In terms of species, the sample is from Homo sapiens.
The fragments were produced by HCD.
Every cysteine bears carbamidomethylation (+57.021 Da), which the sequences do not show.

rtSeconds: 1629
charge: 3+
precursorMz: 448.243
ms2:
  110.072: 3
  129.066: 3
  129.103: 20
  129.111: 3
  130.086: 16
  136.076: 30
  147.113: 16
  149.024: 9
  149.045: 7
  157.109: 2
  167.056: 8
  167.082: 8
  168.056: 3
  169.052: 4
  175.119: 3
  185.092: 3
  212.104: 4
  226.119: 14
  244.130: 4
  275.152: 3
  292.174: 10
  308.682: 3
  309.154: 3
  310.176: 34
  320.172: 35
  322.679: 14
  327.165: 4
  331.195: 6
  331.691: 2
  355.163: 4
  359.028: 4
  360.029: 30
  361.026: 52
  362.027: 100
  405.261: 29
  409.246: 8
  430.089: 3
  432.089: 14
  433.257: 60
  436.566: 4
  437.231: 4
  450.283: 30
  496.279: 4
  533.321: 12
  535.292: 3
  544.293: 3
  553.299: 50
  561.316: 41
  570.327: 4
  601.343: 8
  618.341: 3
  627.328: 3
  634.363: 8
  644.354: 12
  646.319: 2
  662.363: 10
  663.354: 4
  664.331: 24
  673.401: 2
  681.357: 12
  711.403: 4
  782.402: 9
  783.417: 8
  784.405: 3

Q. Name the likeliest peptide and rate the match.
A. RYLQTQGSVYK
Assignment confidence: 99%

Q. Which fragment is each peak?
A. 433.257 (b3), 553.299 (y5), 561.316 (b4), 320.172 (b2), 310.176 (y2), 136.076 (immonium Y), 405.261 (a3), 664.331 (y6-NH3), 129.103 (y1-H2O), 130.086 (y1-NH3), 147.113 (y1), 322.679 (b5-H2O^2), 226.119 (internal GSV-H2O), 533.321 (a4), 681.357 (y6), 644.354 (b5-H2O), 662.363 (b5), 292.174 (a2), 782.402 (y7), 409.246 (y3), 244.130 (internal GSV), 663.354 (y6-H2O), 496.279 (y4), 535.292 (y5-H2O), 544.293 (b4-NH3)

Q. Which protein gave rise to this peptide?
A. Substance-P receptor (TACR1, P25103), residues 340 to 350.